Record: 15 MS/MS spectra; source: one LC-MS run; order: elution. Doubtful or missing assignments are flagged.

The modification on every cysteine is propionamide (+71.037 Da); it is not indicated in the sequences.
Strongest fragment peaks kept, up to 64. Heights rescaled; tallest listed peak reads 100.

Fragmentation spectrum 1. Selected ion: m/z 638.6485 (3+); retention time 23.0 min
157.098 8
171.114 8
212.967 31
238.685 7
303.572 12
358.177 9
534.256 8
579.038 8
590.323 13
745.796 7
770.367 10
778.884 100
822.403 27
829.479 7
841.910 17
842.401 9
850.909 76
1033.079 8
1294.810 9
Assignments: 590.323 y6, 778.884 y14²⁺, 822.403 y15²⁺ +S, 850.909 y16²⁺ +G, 358.177 b5, 770.367 y14-NH3²⁺, 841.910 y16-H2O²⁺, 842.401 y16-NH3²⁺, 157.098 internal-GV
First choice: GGVGSPQRPTQ(deam)EETTAAAR - very weak, 30%; or GGVGSPQ(deam)RPTQEETTAAAR - very weak, 25%; or anything else - weak, 45%
Localization is not certain.

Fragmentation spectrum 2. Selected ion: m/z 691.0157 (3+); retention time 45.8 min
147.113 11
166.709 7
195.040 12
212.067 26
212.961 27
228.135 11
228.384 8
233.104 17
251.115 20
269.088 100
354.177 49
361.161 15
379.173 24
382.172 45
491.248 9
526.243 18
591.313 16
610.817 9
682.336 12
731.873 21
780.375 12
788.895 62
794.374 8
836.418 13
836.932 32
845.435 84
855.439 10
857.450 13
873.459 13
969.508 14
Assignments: 147.113 y1 +K, 591.313 y5, 969.508 y8 +HQI, 610.817 y10²⁺ +NH, 731.873 y12²⁺ +LE, 788.895 y13²⁺ +N, 845.435 y14²⁺ +L, 212.067 b2 +N(-nh3)N, 269.088 b3 +G, 382.172 b4 +I, 780.375 y13-NH3²⁺, 836.932 y14-NH3²⁺, 195.040 b2-NH3, 354.177 a4, 228.135 internal-LN
First choice: N(-nh3)NGILNLENHHQIQQTSK - very weak, 35%; or NN(-nh3)GILNLENHHQIQQTSK - very weak, 35%; or anything else - very weak, 30%
Localization is not certain.

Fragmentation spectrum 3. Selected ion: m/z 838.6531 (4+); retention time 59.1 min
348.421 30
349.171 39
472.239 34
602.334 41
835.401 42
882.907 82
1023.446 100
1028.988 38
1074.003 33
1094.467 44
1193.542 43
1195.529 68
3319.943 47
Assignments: 349.171 y3 +DSK, 1023.446 y9, 1195.529 y11 +TA, 472.239 b5
First choice: LSDGVVPSQGNIEHSADGPPVVTAEDTSLEDSK selected as M+1 - weak, 55%; or anything else - weak, 45%

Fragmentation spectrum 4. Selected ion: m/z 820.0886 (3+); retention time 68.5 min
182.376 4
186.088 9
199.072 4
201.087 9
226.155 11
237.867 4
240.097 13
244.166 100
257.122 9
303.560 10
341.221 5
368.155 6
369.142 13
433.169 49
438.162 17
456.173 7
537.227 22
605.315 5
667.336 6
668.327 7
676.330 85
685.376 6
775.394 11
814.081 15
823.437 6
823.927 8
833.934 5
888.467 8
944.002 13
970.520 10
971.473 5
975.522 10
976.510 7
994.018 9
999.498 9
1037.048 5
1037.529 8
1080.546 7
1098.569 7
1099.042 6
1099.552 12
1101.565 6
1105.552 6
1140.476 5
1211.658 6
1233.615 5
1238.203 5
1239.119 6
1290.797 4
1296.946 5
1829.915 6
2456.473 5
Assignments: 244.166 y2 +PK, 676.330 y6, 775.394 y7 +V, 888.467 y8 +L, 975.522 y9 +S, 823.437 y15²⁺, 944.002 y17²⁺ +LQ, 1037.048 y19²⁺ +SV, 1101.565 y20²⁺ +E, 186.088 b2 +QG, 257.122 b3 +A, 226.155 y2-H2O, 240.097 b3-NH3, 368.155 b4-H2O, 369.142 b4-NH3, 456.173 b5-NH3, 667.336 b7-H2O, 668.327 b7-NH3, 1080.546 b11-H2O, 605.315 b12-NH3²⁺, 833.934 b16-NH3²⁺, 1099.042 b21-H2O²⁺, 1099.552 b21-NH3²⁺, 814.081 parent-H2O³⁺, 201.087 internal-AE, 341.221 internal-VLQ, 433.169 internal-PGYD
First choice: QGAESVLQN(deam)GLKQESLVPGYDPK - weak, 50%; or QGAESVLQNGLKQ(deam)ESLVPGYDPK - very weak, 30%; or anything else - very weak, 20%
Localization is not certain.

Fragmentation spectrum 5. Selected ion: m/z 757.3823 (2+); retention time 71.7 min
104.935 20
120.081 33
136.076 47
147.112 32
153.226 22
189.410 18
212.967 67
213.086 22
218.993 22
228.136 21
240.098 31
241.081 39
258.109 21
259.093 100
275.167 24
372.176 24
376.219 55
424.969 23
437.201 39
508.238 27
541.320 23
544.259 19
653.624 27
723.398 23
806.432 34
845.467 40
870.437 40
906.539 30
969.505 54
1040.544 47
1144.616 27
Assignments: 147.112 y1 +K, 275.167 y2 +Q, 376.219 y3 +T, 723.398 y6 +SFL, 870.437 y7 +M(ox), 969.505 y8 +V, 1040.544 y9 +A, 259.093 b2 +EE, 372.176 b3 +L, 544.259 b5 +TA, 241.081 b2-H2O, 120.081 F immonium
First choice: EELTAVM(ox)SFLTQK selected as M+1 - very strong, 99%
Calculated monoisotopic mass: 1511.7541 Da
Matched intensity: 47%

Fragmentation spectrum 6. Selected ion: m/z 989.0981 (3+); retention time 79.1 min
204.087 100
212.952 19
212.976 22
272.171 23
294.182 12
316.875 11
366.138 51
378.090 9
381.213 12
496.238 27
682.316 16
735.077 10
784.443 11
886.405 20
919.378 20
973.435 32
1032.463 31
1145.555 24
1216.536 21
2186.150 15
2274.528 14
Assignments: 294.182 y2 +FK, 381.213 y3 +S, 496.238 y4 +D, 682.316 y5 +W, 886.405 y7 +GF, 973.435 y8 +S, 1216.536 y10 +NE, 919.378 b8, 1032.463 b9 +L, 1145.555 b10 +L
First choice: KADM(ox)VNEDLLSDGTNENESGFWDSFK selected as M+1 - moderate, 80%; or KADM(ox)VNEDLLSDGTN(deam)ENESGFWDSFK - very weak, 5%
Deamidation and a 13C precursor both add about 1 Da.
Protein match: UDP-glucose ceramide glucosyltransferase-like 1 (UGGT1, A0AAA9TE87)

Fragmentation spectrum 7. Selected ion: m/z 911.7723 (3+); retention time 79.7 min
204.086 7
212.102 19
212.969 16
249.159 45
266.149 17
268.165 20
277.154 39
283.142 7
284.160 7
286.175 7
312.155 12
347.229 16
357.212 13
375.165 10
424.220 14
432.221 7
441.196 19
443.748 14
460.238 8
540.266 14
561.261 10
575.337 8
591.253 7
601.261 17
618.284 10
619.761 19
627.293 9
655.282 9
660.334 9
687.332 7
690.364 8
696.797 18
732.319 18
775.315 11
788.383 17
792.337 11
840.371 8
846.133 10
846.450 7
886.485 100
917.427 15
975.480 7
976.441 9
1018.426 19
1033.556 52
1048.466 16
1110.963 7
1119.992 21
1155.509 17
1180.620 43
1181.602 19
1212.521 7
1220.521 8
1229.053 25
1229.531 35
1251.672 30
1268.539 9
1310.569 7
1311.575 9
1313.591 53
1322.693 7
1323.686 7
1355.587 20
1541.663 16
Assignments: 347.229 y3 +SIK, 575.337 y5 +EV, 690.364 y6 +D, 886.485 y8 +PV, 443.748 y8²⁺, 1033.556 y9 +F, 1180.620 y10 +F, 1251.672 y11 +A, 1322.693 y12 +A, 286.175 b3 +ATI, 357.212 b4 +A, 618.284 b6 +NM(ox), 792.337 b7 +C, 1018.426 b9 +PE, 268.165 b3-H2O, 601.261 b6-NH3, 775.315 b7-NH3, 1220.521 b11-H2O, 312.155 internal-PVD, 441.196 internal-PVDE, 540.266 internal-PVDEV, 627.293 internal-PVDEVS, 1323.686 y12+i
First choice: ATIANM(ox)CPEYGATAAFFPVDEVSIK selected as M+1 - very strong, 99%
Calculated monoisotopic mass: 2731.2873 Da
Matched intensity: 42%
Protein match: Cytoplasmic aconitate hydratase (ACO1, Q0VCU1)

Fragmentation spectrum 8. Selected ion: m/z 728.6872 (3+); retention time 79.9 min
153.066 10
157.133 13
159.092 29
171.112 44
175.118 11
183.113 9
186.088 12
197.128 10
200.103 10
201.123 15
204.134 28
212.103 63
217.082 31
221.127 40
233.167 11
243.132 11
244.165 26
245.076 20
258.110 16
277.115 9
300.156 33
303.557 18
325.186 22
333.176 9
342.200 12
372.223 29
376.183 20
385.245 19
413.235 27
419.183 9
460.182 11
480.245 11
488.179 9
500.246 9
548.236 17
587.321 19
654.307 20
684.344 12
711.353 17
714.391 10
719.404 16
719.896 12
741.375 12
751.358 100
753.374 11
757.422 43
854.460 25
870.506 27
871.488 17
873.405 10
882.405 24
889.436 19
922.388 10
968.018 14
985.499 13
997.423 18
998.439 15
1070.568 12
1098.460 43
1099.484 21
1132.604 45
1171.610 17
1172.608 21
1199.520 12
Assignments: 204.134 y2 +GK, 333.176 y3 +E, 480.245 y4 +F, 654.307 y6 +SS, 751.358 y7 +P, 376.183 y7²⁺, 882.405 y8 +M, 997.423 y9 +D, 171.112 b2 +AV, 300.156 b3 +E, 413.235 b4 +I, 854.460 b8, 985.499 b9 +M, 385.245 a4, 342.200 internal-VEI, 460.182 internal-AQEM, 548.236 internal-PSSFE
First choice: AVEILAQEMVTDMPSSFEGK selected as M+2 - very strong, 99%
Calculated monoisotopic mass: 2181.0334 Da
Matched intensity: 33%
Protein match: Sterol carrier protein 2 (SCP2, P07857)

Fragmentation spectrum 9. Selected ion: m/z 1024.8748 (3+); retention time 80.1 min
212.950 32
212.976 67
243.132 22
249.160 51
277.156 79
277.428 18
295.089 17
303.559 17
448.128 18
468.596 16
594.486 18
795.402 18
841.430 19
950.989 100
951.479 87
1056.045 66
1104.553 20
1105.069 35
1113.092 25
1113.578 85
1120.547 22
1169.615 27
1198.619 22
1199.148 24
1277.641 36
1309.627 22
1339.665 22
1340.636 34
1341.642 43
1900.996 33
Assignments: 841.430 y7, 1339.665 y11, 795.402 y13²⁺ +LH, 1900.996 y16 +PVD, 950.989 y16²⁺, 1056.045 y18²⁺ +PI, 1113.578 y19²⁺ +N(deam), 1198.619 y21²⁺ +GI, 1277.641 y23²⁺ +GT, 277.156 b2 +LY, 1104.553 y19-H2O²⁺, 1105.069 y19-NH3²⁺, 249.160 a2, 243.132 internal-LE
First choice: LYLEGTGIN(deam)PIPVDLHEQQLSLNQHSR - weak, 45%; or LYLEGTGINPIPVDLHEQQLSLNQHSR selected as M+1 - weak, 45%
Deamidation and a 13C precursor both add about 1 Da.
Protein match: NAD kinase 2, mitochondrial (NADK2, A0A3Q1LR42)

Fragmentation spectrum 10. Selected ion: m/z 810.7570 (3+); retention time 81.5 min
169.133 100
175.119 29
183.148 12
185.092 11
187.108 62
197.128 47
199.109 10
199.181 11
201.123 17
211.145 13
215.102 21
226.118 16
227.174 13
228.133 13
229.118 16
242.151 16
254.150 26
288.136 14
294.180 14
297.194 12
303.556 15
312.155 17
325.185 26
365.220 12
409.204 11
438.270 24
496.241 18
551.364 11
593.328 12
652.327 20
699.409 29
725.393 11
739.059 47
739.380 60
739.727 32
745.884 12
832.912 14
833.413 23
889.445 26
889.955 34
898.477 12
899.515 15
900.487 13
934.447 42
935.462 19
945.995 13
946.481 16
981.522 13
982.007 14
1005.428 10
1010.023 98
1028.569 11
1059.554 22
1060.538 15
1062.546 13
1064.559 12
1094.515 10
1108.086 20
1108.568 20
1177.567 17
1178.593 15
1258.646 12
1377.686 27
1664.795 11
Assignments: 294.180 y2 +FK, 365.220 y3 +A, 593.328 y5 +VE, 934.447 y8 +PED, 1062.546 y9 +K, 1177.567 y10 +D, 1377.686 y12 +TV, 745.884 y13²⁺ +I, 832.912 y14²⁺ +C, 889.445 y15²⁺ +I, 945.995 y16²⁺ +I, 981.522 y17²⁺ +A, 1010.023 y18²⁺ +G, 1059.554 y19²⁺ +V, 1108.086 y20²⁺ +P, 739.059 y20³⁺, 215.102 b2 +DV, 312.155 b3 +P, 187.108 a2, 228.133 internal-VGA, 242.151 internal-GAI, 254.150 internal-PVG, 325.185 internal-PVGA, 438.270 internal-PVGAI, 833.413 y14²⁺+i, 889.955 y15²⁺+i
First choice: DVPVGAIICITVDKPEDVEAFK selected as M+1 - very strong, 99%
Calculated monoisotopic mass: 2428.2560 Da
Matched intensity: 48%
Protein match: Dihydrolipoyllysine-residue acetyltransferase component of pyruvate dehydrogenase complex (DLAT, P11180)

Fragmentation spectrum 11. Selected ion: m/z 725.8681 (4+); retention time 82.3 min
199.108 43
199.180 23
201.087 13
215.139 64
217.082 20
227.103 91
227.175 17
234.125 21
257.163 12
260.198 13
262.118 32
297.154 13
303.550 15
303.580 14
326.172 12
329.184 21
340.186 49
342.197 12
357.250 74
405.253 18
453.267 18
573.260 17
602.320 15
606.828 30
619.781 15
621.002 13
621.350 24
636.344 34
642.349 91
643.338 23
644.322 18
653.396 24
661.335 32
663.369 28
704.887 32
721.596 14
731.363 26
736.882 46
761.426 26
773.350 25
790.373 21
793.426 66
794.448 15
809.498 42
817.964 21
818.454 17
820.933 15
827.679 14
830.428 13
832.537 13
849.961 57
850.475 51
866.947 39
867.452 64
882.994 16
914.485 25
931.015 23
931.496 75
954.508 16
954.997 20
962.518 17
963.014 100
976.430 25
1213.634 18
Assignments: 260.198 y2 +LK, 357.250 y3 +P, 653.396 y6 +PAQ, 809.498 y7 +R, 405.253 y7²⁺, 606.828 y10²⁺ +ANW(diox), 663.369 y11²⁺ +L, 736.882 y12²⁺ +M(ox), 793.426 y13²⁺ +L, 849.961 y14²⁺ +L, 914.485 y15²⁺ +E, 963.014 y16²⁺ +P, 642.349 y16³⁺, 215.139 b2 +TL, 329.184 b3 +N, 661.335 b6 +FNA, 790.373 b7 +E, 976.430 b9 +GE, 704.887 y12-CH4SO²⁺, 761.426 y13-CH4SO²⁺, 931.015 y16-CH4SO²⁺, 954.508 y16-NH3²⁺, 573.260 b5-NH3, 773.350 b7-NH3, 199.108 internal-EP-CO, 199.180 internal-LL-CO, 201.087 internal-AE, 227.103 internal-EP, 227.175 internal-LL, 234.125 internal-NF-CO, 262.118 internal-NF, 297.154 internal-PAQ, 340.186 internal-PEL, 453.267 internal-PELL
First choice: TLNFNAEGEPELLM(ox)LANW(diox)RPAQPLK - strong, 85%; or anything else - very weak, 15%
Calculated monoisotopic mass: 2899.4538 Da
Matched intensity: 65%
Protein match: Carbonic anhydrase 2 (CA2, P00921)

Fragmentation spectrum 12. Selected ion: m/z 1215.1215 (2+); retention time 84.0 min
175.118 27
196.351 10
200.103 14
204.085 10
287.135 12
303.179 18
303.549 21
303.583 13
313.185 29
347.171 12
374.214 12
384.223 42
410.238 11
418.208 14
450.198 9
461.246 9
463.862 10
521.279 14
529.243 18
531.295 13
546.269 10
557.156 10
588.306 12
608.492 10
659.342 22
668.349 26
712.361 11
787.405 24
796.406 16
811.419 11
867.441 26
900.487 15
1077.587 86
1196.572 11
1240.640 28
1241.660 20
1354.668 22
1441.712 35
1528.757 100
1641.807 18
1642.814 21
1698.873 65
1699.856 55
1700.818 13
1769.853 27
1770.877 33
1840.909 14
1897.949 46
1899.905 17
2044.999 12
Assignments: 175.118 y1 +R, 303.179 y3 +GA, 374.214 y4 +A, 521.279 y5 +F, 668.349 y6 +F, 796.406 y7 +Q, 867.441 y8 +A, 1077.587 y10 +PL, 1240.640 y11 +Y, 1354.668 y12 +N, 1441.712 y13 +S, 1528.757 y14 +S, 1641.807 y15 +L, 1698.873 y16 +G, 1769.853 y17 +A, 1840.909 y18 +A, 1897.949 y19 +G, 2044.999 y20 +F, 313.185 b3 +AIQ, 384.223 b4 +A, 531.295 b5 +F, 588.306 b6 +G, 659.342 b7 +A, 787.405 b9 +AG, 900.487 b10 +L, 712.361 y13-H2O²⁺, 200.103 internal-QA, 347.171 internal-QAF, 410.238 internal-PLAQ, 1642.814 y15+i
First choice: AIQAFGAAGLSSNYPLAQFFAGAR selected as M+1 - very strong, 99%
Calculated monoisotopic mass: 2427.2335 Da
Matched intensity: 72%
Protein match: Acyl-CoA dehydrogenase family member 10 (LOC511425, A0AAA9TJ26)

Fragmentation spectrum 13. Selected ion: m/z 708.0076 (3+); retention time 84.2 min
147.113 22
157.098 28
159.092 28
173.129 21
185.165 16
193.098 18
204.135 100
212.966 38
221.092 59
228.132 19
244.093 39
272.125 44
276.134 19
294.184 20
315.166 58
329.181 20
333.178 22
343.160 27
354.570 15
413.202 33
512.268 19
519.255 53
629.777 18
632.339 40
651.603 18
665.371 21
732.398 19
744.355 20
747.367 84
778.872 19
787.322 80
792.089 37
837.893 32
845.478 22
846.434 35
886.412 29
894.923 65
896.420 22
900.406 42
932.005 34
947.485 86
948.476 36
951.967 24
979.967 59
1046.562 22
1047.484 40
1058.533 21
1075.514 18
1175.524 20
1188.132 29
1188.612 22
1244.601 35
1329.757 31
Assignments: 147.113 y1 +K, 204.135 y2 +G, 333.178 y3 +E, 519.255 y4 +W, 632.339 y5 +L, 747.367 y6 +D, 846.434 y7 +V, 947.485 y8 +T, 837.893 y14²⁺, 894.923 y15²⁺ +N, 979.967 y17²⁺ +GI, 221.092 b2 +YG, 787.322 b7, 900.406 b8 +I, 1047.484 b9 +F, 1175.524 b10 +Q, 315.166 y3-H2O, 1058.533 y9-NH3, 778.872 y13-NH3²⁺, 886.412 y15-NH3²⁺, 193.098 a2, 228.132 internal-IN, 276.134 internal-FQ, 329.181 internal-INT, 159.092 W immonium
First choice: YGINTTDIFQTVDLWEGK + a sodium ion in place of a proton (+21.982 Da) (site open) - strong, 90%
Protein match: Transgelin-2 (TAGLN2, Q5E9F5)

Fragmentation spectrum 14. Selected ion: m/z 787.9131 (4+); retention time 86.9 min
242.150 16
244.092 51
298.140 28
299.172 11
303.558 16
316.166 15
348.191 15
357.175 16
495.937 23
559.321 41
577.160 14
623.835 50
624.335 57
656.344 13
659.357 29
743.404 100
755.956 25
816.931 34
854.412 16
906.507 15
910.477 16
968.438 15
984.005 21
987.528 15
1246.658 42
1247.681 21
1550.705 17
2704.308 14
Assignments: 559.321 y5, 906.507 y8 +PHL, 1246.658 y11 +PWG, 623.835 y11²⁺, 659.357 y12²⁺ +A, 743.404 y14²⁺ +PA, 495.937 y14³⁺, 816.931 y15²⁺ +F, 244.092 b3 +DGA, 357.175 b4 +L, 854.412 b9, 242.150 internal-LQ, 298.140 internal-PAE, 316.166 internal-FPA, 348.191 internal-SLF, 624.335 y11²⁺+i
First choice: DGALSPAELQSLFSVFPAAPWGPHLPSTVR selected as M+1 - strong, 90%
Calculated monoisotopic mass: 3146.6189 Da
Matched intensity: 73%
Protein match: Mitochondrial Rho GTPase 2 (RHOT2, Q5E9M9)

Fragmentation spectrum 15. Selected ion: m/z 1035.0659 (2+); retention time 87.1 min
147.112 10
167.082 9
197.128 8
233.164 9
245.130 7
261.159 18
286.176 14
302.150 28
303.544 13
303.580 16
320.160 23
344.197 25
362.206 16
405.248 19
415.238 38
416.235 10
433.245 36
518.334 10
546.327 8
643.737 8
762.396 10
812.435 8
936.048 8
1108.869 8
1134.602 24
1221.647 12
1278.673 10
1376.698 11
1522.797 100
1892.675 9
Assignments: 147.112 y1 +K, 1221.647 y10, 1278.673 y11 +G, 1522.797 y13 +PF, 261.159 b2 +IF, 362.206 b3 +T, 433.245 b4 +A, 546.327 b5 +L, 344.197 b3-H2O, 415.238 b4-H2O, 233.164 a2, 405.248 a4, 518.334 a5, 245.130 internal-PF, 286.176 internal-TAL, 302.150 internal-PFG, 320.160 internal-FTA
First choice: IFTALPFGSPIYQMLELK selected as M+1 - strong, 90%
Calculated monoisotopic mass: 2067.1115 Da
Matched intensity: 73%
Protein match: Fucose-1-phosphate guanylyltransferase (FPGT, E1B9U5)

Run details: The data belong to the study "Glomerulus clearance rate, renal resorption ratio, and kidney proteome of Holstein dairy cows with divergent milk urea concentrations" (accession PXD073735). Origin (species): Bos taurus. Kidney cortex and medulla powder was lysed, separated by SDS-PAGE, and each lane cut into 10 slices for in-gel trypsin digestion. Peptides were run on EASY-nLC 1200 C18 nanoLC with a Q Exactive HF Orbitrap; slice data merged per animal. Sample details: strain: German Holstein; material: kidney cortex and medulla; medium: total mixed ration, 15% crude protein. Protein cleavage by trypsin. Instrument of acquisition: Q Exactive HF.